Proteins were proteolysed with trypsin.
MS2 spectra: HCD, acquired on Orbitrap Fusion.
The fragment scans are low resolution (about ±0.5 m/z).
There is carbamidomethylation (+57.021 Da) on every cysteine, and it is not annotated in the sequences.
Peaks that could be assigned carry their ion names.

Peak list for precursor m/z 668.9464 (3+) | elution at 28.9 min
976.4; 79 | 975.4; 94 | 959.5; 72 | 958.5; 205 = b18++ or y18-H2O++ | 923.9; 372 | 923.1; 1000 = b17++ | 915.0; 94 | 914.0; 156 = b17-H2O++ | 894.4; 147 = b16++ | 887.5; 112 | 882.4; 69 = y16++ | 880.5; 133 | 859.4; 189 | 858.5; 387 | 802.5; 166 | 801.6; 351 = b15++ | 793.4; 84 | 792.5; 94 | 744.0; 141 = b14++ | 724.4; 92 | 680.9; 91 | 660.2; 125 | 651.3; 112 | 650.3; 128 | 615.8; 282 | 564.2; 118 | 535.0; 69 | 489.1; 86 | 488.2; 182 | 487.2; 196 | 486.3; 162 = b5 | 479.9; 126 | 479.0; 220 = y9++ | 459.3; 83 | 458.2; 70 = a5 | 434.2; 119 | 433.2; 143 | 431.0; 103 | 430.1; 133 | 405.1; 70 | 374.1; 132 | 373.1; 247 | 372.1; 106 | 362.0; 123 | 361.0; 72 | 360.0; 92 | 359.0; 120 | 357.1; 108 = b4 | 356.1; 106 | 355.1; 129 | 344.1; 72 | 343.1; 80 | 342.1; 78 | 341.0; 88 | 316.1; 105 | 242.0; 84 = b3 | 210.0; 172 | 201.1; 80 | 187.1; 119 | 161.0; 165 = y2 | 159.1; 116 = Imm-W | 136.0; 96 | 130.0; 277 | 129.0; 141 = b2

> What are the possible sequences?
{"AGIDEAHSMHNHGEDWGAA": "99%"}

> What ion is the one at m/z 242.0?
That peak, m/z 242.0, is b3: the first 3 residues (AGI), charge 1+.

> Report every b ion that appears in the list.
b2, b3, b4, b5, b14, b15, b16 and b17.

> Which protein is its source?
6,7-dimethyl-8-ribityllumazine synthase (RIB4, P50861), residues 138 to 156.

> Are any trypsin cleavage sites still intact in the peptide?
It has none.